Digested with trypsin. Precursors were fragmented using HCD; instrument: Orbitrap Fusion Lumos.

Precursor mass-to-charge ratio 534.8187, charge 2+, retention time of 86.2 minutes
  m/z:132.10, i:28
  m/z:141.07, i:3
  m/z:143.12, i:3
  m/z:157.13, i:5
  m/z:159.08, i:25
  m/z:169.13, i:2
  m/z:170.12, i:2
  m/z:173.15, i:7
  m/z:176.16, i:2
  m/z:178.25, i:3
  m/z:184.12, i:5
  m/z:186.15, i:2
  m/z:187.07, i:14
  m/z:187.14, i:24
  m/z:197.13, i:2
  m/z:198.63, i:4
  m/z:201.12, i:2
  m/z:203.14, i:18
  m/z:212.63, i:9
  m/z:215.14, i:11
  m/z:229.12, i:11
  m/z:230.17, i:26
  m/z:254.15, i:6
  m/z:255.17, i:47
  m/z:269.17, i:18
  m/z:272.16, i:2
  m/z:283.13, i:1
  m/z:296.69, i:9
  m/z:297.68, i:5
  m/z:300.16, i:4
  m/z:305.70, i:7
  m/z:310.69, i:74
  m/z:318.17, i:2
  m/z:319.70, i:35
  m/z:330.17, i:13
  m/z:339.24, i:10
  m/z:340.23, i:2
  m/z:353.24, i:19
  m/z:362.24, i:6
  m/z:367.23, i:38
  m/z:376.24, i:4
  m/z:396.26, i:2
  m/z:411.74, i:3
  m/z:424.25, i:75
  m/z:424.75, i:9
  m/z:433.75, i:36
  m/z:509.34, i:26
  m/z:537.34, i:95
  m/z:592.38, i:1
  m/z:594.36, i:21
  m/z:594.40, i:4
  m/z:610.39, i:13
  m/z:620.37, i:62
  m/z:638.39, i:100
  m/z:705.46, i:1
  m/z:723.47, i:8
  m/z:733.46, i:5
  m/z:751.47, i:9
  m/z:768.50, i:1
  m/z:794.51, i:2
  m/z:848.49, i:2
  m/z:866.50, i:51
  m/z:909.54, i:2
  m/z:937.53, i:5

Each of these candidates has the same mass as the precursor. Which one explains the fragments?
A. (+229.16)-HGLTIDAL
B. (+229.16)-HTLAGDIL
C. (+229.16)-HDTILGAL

Option A: (+229.16)-HGLTIDAL.

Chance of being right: 99%
Fragment ions: 132.10 -> y1 +L, 203.14 -> y2 +A, 318.17 -> y3 +D, 367.23 -> b1 +(+229.16)-H, 424.25 -> b2 +G, 537.34 -> b3 +L, 638.39 -> b4 +T, 319.70 -> b4 2+, 751.47 -> b5 +I, 376.24 -> b5 2+, 866.50 -> b6 +D, 433.75 -> b6 2+, 937.53 -> b7 +A, 300.16 -> y3-H2O, 620.37 -> b4-H2O, 310.69 -> b4-H2O 2+, 733.46 -> b5-H2O, 848.49 -> b6-H2O, 424.75 -> b6-H2O 2+, 339.24 -> a1, 396.26 -> a2, 509.34 -> a3, 610.39 -> a4, 723.47 -> a5, 909.54 -> a7, 159.08 -> internal-DA-CO, 187.07 -> internal-DA, 187.14 -> internal-LT-CO, 197.13 -> internal-LT-H2O, 201.12 -> internal-ID-CO, 215.14 -> internal-LT, 229.12 -> internal-ID, 254.15 -> internal-GLT-H2O, 272.16 -> internal-GLT, 330.17 -> internal-TID, 230.17 -> cleaved tag